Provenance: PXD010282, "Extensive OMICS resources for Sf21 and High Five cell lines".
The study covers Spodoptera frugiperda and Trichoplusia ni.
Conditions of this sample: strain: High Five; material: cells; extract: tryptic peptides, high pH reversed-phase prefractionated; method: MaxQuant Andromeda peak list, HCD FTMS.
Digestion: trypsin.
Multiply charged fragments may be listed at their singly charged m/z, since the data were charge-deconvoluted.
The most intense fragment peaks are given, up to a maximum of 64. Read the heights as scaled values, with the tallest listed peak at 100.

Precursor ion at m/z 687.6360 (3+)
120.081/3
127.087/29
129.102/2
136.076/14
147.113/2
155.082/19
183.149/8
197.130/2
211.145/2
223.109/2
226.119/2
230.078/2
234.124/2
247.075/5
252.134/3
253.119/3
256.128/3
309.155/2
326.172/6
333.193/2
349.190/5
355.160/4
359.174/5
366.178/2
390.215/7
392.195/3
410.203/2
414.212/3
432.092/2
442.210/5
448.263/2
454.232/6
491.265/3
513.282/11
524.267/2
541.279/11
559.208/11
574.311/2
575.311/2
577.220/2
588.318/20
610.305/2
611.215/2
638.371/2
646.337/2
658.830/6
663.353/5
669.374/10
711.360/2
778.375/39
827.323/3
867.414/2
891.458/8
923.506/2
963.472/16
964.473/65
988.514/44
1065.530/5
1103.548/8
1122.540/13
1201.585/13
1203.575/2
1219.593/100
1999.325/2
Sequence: EADNFSYMDPIDQSVAMK
Confidence: confident
Other contenders: -
Modified residues: none
Elemental formula: C88H133N21O32S2
Calculated mass: 2059.8867 Da
Mass error: -0.3 ppm
Share of listed intensity explained: 28%
Backbone bonds with an ion: 10 of 17
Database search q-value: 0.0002
Species: Trichoplusia ni
Identified fragments: imm(F) 120.081, y1-H2O 129.102, imm(Y) 136.076, y1 147.113, int. DPI 326.172, y3 349.190, y4 448.263, int. PIDQ 454.232, b5-H2O 559.208, b5 577.220, y6 663.353, y7 778.375, b7 827.323, y8 891.458, y9 988.514, y10 1103.548